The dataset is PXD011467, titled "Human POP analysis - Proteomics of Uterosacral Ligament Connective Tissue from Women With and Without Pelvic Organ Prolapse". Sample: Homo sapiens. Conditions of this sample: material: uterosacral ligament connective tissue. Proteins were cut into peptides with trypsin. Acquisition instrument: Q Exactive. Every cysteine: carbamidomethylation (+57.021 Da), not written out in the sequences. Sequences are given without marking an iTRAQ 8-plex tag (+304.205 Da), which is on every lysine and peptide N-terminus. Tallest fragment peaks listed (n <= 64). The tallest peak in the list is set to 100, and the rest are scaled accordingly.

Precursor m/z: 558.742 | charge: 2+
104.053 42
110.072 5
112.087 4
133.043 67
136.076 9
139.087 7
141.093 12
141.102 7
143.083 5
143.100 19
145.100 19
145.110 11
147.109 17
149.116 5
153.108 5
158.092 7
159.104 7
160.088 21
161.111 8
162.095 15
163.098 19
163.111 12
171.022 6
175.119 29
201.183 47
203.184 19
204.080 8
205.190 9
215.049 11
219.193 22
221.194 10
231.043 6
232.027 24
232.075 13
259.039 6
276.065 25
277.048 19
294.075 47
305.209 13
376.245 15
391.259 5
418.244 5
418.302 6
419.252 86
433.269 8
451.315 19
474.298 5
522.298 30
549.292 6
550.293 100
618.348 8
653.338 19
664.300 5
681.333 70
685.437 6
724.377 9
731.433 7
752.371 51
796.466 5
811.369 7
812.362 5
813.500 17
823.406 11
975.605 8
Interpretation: NMMAACD
ID confidence: 0.90
Mods: only the fixed ones | Explained intensity: 53% | Backbone bonds with an ion: 5 of 6 | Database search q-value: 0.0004 | Termini: one end was not made by the enzyme
Ion assignments:
104.053 42 M immonium
110.072 5 n/a
112.087 4 n/a
133.043 67 C(cam) immonium
136.076 9 n/a
139.087 7 n/a
141.093 12 n/a
141.102 7 n/a
143.083 5 AA internal
143.100 19 n/a
145.100 19 n/a
145.110 11 n/a
147.109 17 n/a
149.116 5 n/a
153.108 5 n/a
158.092 7 n/a
159.104 7 n/a
160.088 21 n/a
161.111 8 n/a
162.095 15 n/a
163.098 19 n/a
163.111 12 n/a
171.022 6 n/a
175.119 29 n/a
201.183 47 n/a
203.184 19 n/a
204.080 8 AC-CO internal
205.190 9 n/a
215.049 11 n/a
219.193 22 n/a
221.194 10 n/a
231.043 6 n/a
232.027 24 n/a
232.075 13 AC internal
259.039 6 n/a
276.065 25 y2-H2O
277.048 19 n/a
294.075 47 y2
305.209 13 tag ion
376.245 15 n/a
391.259 5 a1
418.244 5 n/a
418.302 6 n/a
419.252 86 b1
433.269 8 n/a
451.315 19 n/a
474.298 5 n/a
522.298 30 a2
549.292 6 n/a
550.293 100 b2
618.348 8 n/a
653.338 19 a3
664.300 5 b3-NH3
681.333 70 b3
685.437 6 n/a
724.377 9 a4
731.433 7 n/a
752.371 51 b4
796.466 5 n/a
811.369 7 n/a
812.362 5 n/a
813.500 17 n/a
823.406 11 b5
975.605 8 n/a